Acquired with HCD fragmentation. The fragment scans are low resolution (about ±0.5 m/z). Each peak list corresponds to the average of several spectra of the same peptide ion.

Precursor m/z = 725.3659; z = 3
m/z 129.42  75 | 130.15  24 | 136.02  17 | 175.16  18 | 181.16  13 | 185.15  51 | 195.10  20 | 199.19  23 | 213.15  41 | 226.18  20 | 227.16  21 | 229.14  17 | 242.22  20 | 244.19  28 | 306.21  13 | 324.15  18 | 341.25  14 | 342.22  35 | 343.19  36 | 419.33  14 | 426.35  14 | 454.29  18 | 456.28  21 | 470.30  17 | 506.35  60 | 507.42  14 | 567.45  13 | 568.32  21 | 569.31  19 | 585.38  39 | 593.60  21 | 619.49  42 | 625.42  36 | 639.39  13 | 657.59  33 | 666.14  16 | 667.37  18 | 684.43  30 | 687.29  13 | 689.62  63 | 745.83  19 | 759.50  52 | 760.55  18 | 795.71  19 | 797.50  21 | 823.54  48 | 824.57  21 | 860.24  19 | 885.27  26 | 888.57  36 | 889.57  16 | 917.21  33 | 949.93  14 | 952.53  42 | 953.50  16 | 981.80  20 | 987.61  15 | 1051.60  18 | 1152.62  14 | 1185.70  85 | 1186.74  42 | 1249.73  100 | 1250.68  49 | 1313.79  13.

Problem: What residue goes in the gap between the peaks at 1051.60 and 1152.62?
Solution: Subtraction gives 101.02, which matches the residue mass of threonine (T) (101.05).

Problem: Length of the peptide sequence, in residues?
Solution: A total of 19 residues.

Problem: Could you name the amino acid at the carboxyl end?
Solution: Arginine (R).

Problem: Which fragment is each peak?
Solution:
175.16,y1 +R
306.21,y2 +M
419.33,y3 +I
506.35,y4 +S
619.49,y5 +I
823.54,y7 +GM[Oxidation]
952.53,y8 +E
1051.60,y9 +V
1152.62,y10 +T
1249.73,y11 +P
625.42,y11(2+)
689.62,y12(2+) +K
795.71,y14(2+) +VI
860.24,y15(2+) +E
917.21,y16(2+) +N
981.80,y17(2+) +E
687.29,y18(3+) +P
213.15,b2 +DP
342.22,b3 +E
456.28,b4 +N
585.38,b5 +E
684.43,b6 +V
797.50,b7 +I
195.10,b2-18
324.15,b3-18
185.15,a2
667.37,b6-17 or b12-18(2+)
507.42,y4 13C
824.57,y7 13C
953.50,y8 13C
1250.68,y11 13C

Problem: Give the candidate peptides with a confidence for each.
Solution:
* DPENEVIKPTVEGM[Oxidation]ISIMR (very strong)

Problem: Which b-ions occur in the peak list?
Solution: b2, b3, b4, b5, b6 and b7.

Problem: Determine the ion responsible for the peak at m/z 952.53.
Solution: The peak at m/z 952.53 comes from y8, that is, the last 8 residues (EGMISIMR), charge 1+.